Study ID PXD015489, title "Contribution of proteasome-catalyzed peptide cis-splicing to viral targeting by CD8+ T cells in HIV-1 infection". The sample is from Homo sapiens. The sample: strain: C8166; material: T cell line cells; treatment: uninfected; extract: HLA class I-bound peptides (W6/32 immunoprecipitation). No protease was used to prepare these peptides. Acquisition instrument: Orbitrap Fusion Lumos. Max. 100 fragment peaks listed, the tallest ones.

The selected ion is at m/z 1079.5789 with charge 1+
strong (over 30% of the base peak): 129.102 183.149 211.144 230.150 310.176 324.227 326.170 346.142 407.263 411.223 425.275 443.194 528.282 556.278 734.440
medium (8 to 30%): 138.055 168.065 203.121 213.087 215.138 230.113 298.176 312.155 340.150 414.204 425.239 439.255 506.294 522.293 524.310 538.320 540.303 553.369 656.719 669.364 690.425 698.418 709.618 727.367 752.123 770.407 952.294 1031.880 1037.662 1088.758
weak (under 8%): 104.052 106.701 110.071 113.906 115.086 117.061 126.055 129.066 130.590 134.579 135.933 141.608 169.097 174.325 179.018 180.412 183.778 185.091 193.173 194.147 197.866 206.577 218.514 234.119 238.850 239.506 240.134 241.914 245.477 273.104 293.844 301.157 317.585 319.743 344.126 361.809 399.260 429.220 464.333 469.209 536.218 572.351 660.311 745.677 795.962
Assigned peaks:
  310.176 y2 +KY
  411.223 y3 +T
  524.310 y4 +L
  734.440 y6 +PL
  346.142 b3 +MVD
  443.194 b4 +P
  556.278 b5 +L
  669.364 b6 +L
  770.407 b7 +T
  506.294 y4-H2O
  203.121 a2
  528.282 a5
  312.155 internal-VDP
  324.227 internal-PLL
  326.170 internal-DPL
  425.239 internal-VDPL
  425.275 internal-PLLT
  439.255 internal-DPLL
  553.369 internal-PLLTK
  104.052 immonium M
ID: MVDPLLTKY
Probability: 99%
Molecular formula: C50H82N10O14S
Calculated monoisotopic mass: 1078.5733 Da
Precursor error: -1.5 ppm
Explained intensity: 43%
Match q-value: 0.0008